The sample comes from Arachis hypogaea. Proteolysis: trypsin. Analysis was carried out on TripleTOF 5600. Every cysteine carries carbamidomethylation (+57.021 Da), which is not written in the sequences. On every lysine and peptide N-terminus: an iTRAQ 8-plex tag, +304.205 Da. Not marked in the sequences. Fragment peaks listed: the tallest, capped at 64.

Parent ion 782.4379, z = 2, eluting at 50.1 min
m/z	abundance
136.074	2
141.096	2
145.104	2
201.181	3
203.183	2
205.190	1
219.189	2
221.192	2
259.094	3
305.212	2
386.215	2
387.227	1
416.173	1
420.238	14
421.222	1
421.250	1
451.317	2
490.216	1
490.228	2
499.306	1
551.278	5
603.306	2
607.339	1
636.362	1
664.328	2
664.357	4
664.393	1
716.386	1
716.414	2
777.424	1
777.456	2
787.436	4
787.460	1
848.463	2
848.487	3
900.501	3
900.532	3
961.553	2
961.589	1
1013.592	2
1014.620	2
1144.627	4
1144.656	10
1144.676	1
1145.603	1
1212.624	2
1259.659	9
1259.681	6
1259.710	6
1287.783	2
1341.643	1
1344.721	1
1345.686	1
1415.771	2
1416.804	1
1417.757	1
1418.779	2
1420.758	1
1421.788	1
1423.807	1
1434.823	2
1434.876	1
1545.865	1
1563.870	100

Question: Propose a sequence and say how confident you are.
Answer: DMLLALLGREE (prob. 99%)

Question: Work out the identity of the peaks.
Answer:
1563.870 → prec
420.238 → b1
551.278 → b2
664.357 → b3
1144.627 → y10
787.436 → y7
259.094 → y2-H2O
848.487 → b5
900.501 → y8
777.456 → b4
490.228 → y4
603.306 → y5
1287.783 → b9
961.553 → b6
305.212 → cleaved tag
1013.592 → y9
1416.804 → b10
636.362 → a3
416.173 → y3-NH3
716.386 → y6

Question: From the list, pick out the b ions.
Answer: b1, b2, b3, b4, b5, b6, b9 and b10.

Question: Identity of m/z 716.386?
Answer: The peak at m/z 716.386 is assigned to y6, which represents the last 6 residues (LLGREE), charge 1+.